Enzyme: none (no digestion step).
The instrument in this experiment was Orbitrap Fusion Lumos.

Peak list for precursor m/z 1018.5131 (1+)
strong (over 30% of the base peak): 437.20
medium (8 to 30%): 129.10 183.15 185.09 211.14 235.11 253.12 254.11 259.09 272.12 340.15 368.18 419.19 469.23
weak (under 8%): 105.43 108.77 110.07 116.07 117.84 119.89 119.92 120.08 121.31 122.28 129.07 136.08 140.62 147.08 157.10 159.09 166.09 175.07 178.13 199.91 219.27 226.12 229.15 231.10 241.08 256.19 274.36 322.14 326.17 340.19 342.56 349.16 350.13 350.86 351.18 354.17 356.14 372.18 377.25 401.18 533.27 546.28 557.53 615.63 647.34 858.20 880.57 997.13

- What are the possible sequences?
  EEIPIPSSF
Estimated confidence: 0.99
Not ruled out: none found

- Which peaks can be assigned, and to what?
  166.09 (y1), 253.12 (y2), 340.15 (y3), 437.20 (y4), 647.34 (y6), 259.09 (b2), 372.18 (b3), 469.23 (b4), 235.11 (y2-H2O), 322.14 (y3-H2O), 419.19 (y4-H2O), 231.10 (a2), 147.08 (int SS-CO), 157.10 (int PS-CO), 175.07 (int SS), 183.15 (int IP-CO), 185.09 (int PS), 211.14 (int IP), 254.11 (int PSS-H2O), 272.12 (int PSS), 340.19 (int EIP), 120.08 (F immonium)

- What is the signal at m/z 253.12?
  The peak at m/z 253.12 is the ion y2, which here means the last 2 residues (SF), charge 1+.

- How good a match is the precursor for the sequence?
  The theoretical value, m/z 1018.5092, yields a relative error of +3.9 ppm.

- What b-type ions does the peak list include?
  b2, b3 and b4.

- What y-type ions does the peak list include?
  y1, y2, y3, y4 and y6.